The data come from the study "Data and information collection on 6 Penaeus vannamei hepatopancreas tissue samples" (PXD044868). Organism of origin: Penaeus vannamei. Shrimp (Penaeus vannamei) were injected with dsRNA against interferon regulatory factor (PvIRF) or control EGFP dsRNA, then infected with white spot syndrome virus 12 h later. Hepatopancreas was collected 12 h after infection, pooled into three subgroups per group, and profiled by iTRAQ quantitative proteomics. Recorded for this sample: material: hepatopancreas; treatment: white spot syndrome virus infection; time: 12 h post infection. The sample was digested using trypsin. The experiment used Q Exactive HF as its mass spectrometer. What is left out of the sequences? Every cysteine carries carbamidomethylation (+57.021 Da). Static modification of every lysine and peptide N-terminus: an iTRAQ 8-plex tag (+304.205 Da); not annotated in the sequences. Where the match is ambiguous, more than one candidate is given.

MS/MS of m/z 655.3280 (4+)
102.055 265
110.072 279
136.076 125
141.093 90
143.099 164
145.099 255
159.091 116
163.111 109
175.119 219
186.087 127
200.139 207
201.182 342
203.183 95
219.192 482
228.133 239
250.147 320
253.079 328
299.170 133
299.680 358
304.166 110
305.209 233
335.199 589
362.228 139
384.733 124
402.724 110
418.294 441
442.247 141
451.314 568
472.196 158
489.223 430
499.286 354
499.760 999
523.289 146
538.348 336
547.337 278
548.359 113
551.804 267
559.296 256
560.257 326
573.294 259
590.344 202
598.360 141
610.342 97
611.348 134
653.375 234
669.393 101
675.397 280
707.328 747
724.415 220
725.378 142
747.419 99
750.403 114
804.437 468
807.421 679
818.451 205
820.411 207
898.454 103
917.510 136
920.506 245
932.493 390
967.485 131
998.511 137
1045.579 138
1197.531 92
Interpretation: LEQELNAANMAM[Oxidation]EEADSK, 0.60; alternatively LEQELNAANM[Oxidation]AMEEADSK, 0.40
Protein match: Putative myosin heavy chain, non-muscle-like (C7M84_023302, A0A3R7MQU7) | Organism: Penaeus vannamei | Precursor neutral mass: 2617.283 Da
Marked peaks (first sequence):
102.055 265 imm(E)
110.072 279 ?
136.076 125 ?
141.093 90 ?
143.099 164 ?
145.099 255 ?
159.091 116 ?
163.111 109 ?
175.119 219 ?
186.087 127 ?
200.139 207 ?
201.182 342 ?
203.183 95 ?
219.192 482 ?
228.133 239 ?
250.147 320 ?
253.079 328 ?
299.170 133 ?
299.680 358 ?
304.166 110 ?
305.209 233 intact tag
335.199 589 ?
362.228 139 ?
384.733 124 ?
402.724 110 ?
418.294 441 b(1)
442.247 141 ?
451.314 568 y(1)
472.196 158 ?
489.223 430 ?
499.286 354 ?
499.760 999 ?
523.289 146 ?
538.348 336 y(2)
547.337 278 b(2)
548.359 113 ?
551.804 267 ?
559.296 256 ?
560.257 326 ?
573.294 259 ?
590.344 202 ?
598.360 141 ?
610.342 97 ?
611.348 134 ?
653.375 234 y(3)
669.393 101 ?
675.397 280 b(3)
707.328 747 ?
724.415 220 y(4)
725.378 142 ?
747.419 99 ?
750.403 114 ?
804.437 468 b(4)
807.421 679 ?
818.451 205 ?
820.411 207 ?
898.454 103 ?
917.510 136 b(5)
920.506 245 ?
932.493 390 ?
967.485 131 ?
998.511 137 ?
1045.579 138 ?
1197.531 92 ?